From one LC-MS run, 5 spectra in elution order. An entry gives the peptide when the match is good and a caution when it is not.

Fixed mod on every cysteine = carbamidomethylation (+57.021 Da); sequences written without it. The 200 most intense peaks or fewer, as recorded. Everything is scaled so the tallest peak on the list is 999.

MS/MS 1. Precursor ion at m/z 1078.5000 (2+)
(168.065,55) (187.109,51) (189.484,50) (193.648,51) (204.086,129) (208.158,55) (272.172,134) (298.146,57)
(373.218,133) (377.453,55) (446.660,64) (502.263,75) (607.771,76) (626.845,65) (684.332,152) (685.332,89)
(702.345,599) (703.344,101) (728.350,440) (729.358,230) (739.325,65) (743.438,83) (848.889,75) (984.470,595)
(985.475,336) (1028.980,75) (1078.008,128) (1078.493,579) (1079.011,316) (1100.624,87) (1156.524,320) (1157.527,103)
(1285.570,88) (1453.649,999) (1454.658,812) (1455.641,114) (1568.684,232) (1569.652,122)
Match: VSQGSKDPAEGDGAQPEETPR as its M+1 isotope
Confidence: probable, 90%
Alternatives: none
PTMs: none | Cleavages seen: 11 of 20 | Source protein: Neutral alpha-glucosidase AB (GANAB, Q14697) | Residues: 186-206 | Protein's organism: Homo sapiens
Fragment assignments: [(187.109, "b2"), (272.172, "y2"), (373.218, "y3"), (502.263, "y4"), (684.332, "b7-H2O"), (685.332, "b7-H2O iso1"), (702.345, "b7"), (703.344, "b7 iso1"), (728.350, "y6"), (729.358, "y6 iso1"), (848.889, "y16++"), (984.470, "y9"), (985.475, "y9 iso1"), (1156.524, "y11"), (1157.527, "y11 iso1"), (1285.570, "y12"), (1453.649, "y14"), (1454.658, "y14 iso1"), (1568.684, "y15")]

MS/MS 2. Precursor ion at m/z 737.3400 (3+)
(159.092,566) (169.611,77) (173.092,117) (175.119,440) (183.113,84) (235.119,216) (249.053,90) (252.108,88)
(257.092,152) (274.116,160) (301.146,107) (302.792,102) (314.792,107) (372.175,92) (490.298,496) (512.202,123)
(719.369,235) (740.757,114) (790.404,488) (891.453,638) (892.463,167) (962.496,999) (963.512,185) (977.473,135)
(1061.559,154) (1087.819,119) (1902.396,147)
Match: WSPHHN[Deamidated]CTQVATANDTTLR
Confidence: possible, 50%
Alternatives: WSPHHNCTQ[Deamidated]VATANDTTLR (unlikely, 30%); WSPHHNCTQVATANDTTLR as its M+1 isotope (unlikely, 10%)
Source protein: EARP and GARP complex-interacting protein 1 (EIPR1, Q53HC9) | Residues: 192-210 | Protein's organism: Homo sapiens
Fragment assignments (top candidate): [(159.092, "imm W"), (173.092, "internal AT"), (175.119, "y1"), (235.119, "internal PH"), (274.116, "b2"), (372.175, "internal PHH"), (490.298, "y4"), (719.369, "y6"), (790.404, "y7"), (891.453, "y8"), (892.463, "y8 iso1"), (962.496, "y9"), (1061.559, "y10")]

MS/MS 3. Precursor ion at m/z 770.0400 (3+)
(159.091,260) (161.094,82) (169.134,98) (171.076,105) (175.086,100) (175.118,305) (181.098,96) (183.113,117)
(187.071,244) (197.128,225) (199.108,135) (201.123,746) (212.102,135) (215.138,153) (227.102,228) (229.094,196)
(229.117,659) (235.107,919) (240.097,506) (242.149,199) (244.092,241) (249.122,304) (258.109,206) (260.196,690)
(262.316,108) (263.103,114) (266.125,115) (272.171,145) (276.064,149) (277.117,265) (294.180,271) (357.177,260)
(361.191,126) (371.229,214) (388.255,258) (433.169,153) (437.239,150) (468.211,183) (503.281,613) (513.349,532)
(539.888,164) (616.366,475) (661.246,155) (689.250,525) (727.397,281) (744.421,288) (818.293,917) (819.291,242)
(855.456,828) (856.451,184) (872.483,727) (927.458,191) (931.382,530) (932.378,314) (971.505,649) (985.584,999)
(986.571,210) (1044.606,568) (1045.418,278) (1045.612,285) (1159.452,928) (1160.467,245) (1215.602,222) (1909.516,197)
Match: DFSSHDEINNYLQQIDQLK as its M+1 isotope
Confidence: probable, 90%
Alternatives: none
PTMs: none | Cleavages seen: 12 of 18 | Source protein: Golgin subfamily B member 1 (GOLGB1, Q14789) | Residues: 1828-1846 | Protein's organism: Homo sapiens
Fragment assignments: [(201.123, "internal ID-CO"), (229.094, "internal NN"), (229.117, "internal ID"), (235.107, "a2"), (242.149, "internal LQ"), (244.092, "internal DQ"), (260.196, "y2"), (263.103, "b2"), (357.177, "internal EIN"), (371.229, "y3-NH3"), (388.255, "y3"), (503.281, "y4"), (616.366, "y5"), (689.250, "b6"), (727.397, "y6-NH3"), (744.421, "y6"), (818.293, "b7"), (819.291, "b7 iso1"), (855.456, "y7-NH3"), (872.483, "y7"), (927.458, "y15-NH3++"), (931.382, "b8"), (932.378, "b8 iso1"), (1045.418, "b9"), (1159.452, "b10")]

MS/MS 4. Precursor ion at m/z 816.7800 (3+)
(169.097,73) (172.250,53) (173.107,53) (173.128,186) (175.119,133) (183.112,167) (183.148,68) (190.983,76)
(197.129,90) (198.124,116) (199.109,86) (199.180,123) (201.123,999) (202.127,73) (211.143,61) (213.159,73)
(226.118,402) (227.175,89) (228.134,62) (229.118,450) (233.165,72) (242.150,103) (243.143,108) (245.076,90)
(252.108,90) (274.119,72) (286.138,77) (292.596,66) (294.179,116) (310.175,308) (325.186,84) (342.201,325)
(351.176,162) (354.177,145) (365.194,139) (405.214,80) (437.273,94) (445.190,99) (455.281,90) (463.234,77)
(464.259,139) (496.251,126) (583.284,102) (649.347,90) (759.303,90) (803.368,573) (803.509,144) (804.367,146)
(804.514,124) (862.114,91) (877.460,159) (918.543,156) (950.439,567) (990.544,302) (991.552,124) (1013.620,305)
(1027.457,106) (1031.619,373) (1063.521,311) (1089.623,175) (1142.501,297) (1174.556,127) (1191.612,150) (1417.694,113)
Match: EVLLLVHNLPQQLFGYSWYK as its M+1 isotope
Confidence: probable, 90%
Alternatives: none
PTMs: none | Cleavages seen: 11 of 19 | Source protein: Cell adhesion molecule CEACAM1 (CEACAM1, P13688) | Residues: 50-69 | Protein's organism: Homo sapiens
Fragment assignments: [(183.148, "internal LP-CO"), (198.124, "internal PQ-CO"), (199.180, "internal LL-CO"), (201.123, "a2"), (202.127, "a2 iso1"), (211.143, "internal LP"), (213.159, "internal VL"), (226.118, "internal PQ"), (227.175, "internal LL"), (228.134, "internal NL"), (229.118, "b2"), (242.150, "internal QL"), (252.108, "internal HN"), (274.119, "internal SW"), (310.175, "y2"), (325.186, "internal NLP"), (342.201, "b3"), (351.176, "internal VHN"), (354.177, "internal PQQ"), (365.194, "internal HNL"), (437.273, "b4-H2O"), (455.281, "b4"), (464.259, "internal LVHN"), (496.251, "y3"), (583.284, "y4"), (803.368, "y6"), (804.367, "y6 iso1"), (918.543, "b8"), (950.439, "y7"), (1013.620, "b9-H2O"), (1031.619, "b9"), (1063.521, "y8"), (1174.556, "y9-NH3")]

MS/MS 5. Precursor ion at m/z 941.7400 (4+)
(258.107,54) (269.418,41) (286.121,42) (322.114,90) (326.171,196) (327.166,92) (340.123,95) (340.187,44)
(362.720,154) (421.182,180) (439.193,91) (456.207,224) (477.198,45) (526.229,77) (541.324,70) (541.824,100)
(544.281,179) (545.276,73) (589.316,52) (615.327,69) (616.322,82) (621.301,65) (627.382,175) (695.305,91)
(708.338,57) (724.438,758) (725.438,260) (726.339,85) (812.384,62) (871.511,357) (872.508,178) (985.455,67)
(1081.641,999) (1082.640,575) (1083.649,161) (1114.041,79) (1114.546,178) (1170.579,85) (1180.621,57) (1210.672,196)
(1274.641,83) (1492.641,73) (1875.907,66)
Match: DHSVSLSPSLFKPEEFTPLDPTQEPIFPPELLR as its M+1 isotope
Confidence: probable, 90%
Alternatives: none
PTMs: none | Cleavages seen: 11 of 32 | Source protein: Xanthine dehydrogenase/oxidase (XDH, P47989) | Residues: 186-218 | Protein's organism: Homo sapiens
Fragment assignments: [(258.107, "internal QE"), (322.114, "b3-H2O"), (326.171, "internal PLD"), (327.166, "internal PTQ"), (340.123, "b3"), (340.187, "internal EPI"), (362.720, "y6++"), (421.182, "b4-H2O"), (439.193, "b4"), (456.207, "internal PTQE"), (526.229, "b5"), (541.324, "y9++"), (541.824, "y9++ iso1"), (621.301, "b6-H2O"), (627.382, "y5"), (708.338, "b7-H2O"), (724.438, "y6"), (725.438, "y6 iso1"), (726.339, "b7"), (871.511, "y7"), (872.508, "y7 iso1"), (1081.641, "y9"), (1082.640, "y9 iso1"), (1083.649, "y9 iso2"), (1114.041, "b20++"), (1114.546, "b20++ iso1"), (1170.579, "b11"), (1210.672, "y10")]

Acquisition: Source species: Homo sapiens. Experimental condition: material: colon mucosa biopsy (sigmoid); clinical group: ulcerative colitis (non-inflamed tissue); method: nanoLC C18, Q Exactive Plus, positive DDA, label-free. Protein cleavage by trypsin. The method of fragmentation was HCD.